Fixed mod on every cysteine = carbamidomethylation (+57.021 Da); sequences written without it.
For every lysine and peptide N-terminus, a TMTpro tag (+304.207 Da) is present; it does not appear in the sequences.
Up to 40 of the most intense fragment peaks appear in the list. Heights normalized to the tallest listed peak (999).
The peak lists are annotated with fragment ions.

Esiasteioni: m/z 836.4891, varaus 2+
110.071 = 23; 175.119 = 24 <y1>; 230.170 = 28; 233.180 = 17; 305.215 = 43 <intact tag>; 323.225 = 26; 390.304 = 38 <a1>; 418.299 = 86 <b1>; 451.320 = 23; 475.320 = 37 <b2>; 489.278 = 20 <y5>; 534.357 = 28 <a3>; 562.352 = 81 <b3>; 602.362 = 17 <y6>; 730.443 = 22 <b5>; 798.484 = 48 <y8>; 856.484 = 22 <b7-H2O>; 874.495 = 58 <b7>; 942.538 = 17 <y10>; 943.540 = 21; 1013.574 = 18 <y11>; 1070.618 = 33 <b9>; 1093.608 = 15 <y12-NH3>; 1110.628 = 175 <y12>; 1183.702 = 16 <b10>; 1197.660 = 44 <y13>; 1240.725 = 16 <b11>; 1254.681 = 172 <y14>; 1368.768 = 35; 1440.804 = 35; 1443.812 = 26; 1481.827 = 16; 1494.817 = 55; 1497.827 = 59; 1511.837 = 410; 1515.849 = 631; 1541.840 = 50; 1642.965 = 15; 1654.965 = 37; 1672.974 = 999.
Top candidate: LGSPAGSPVLGISGR (0.99)
Modified residues: only the fixed ones
Formula: C67[13C]7H127N19[15N]2O22
Theoretical neutral mass: 1670.9640 Da
Precursor mass error: -0.2 ppm
Share of listed intensity explained: 29%
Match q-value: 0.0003
Order not fixed by the main ion series: G6-S7, P8-V9, I12-G14

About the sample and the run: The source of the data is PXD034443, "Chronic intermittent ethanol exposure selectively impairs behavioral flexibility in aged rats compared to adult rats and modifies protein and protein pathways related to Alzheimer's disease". Organism: Rattus norvegicus. Experimental condition: material: hippocampus; time: aged (70 weeks old at start); tmt mix: ethanol gavage and water gavage rats; fraction: 13. Digestion protease: trypsin. MS used: Q Exactive HF.